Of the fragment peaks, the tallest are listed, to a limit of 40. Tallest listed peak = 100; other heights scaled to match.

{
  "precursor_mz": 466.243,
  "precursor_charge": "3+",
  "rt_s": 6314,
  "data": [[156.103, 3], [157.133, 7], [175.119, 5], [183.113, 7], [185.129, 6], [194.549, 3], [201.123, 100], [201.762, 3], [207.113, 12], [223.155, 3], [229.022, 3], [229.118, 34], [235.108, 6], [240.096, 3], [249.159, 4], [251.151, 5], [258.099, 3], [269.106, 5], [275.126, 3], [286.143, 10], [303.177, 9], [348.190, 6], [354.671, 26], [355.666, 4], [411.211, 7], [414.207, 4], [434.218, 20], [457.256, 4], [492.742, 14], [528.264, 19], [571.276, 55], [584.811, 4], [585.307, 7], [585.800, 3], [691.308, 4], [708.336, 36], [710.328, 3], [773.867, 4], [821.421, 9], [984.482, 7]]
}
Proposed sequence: DLLAYLHHMAGR
Estimated probability: 0.99
Explained intensity: 87%
Bond coverage: 9 of 11
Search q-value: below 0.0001
Observed mass: 1395.707 Da
Identified fragments: 175.119 = y1, 303.177 = y3, 434.218 = y4, 571.276 = y5, 286.143 = y5++, 708.336 = y6, 354.671 = y6++, 821.421 = y7, 411.211 = y7++, 984.482 = y8, 492.742 = y8++, 528.264 = y9++, 584.811 = y10++, 229.118 = b2, 691.308 = y6-NH3, 201.123 = a2, 157.133 = int(LA-CO), 185.129 = int(LA), 207.113 = int(AY-CO), 223.155 = int(LH-CO), 235.108 = int(AY), 251.151 = int(LH), 269.106 = int(HM), 275.126 = int(HH), 348.190 = int(LAY)

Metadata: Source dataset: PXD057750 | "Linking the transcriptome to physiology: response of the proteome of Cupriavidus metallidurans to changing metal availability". The specimen is from Cupriavidus metallidurans CH34. Sample details: medium: Tris-buffered mineral salt medium with sodium gluconate. Cleavage enzyme: trypsin. Fragmentation by HCD; spectra measured on Orbitrap Exploris 480.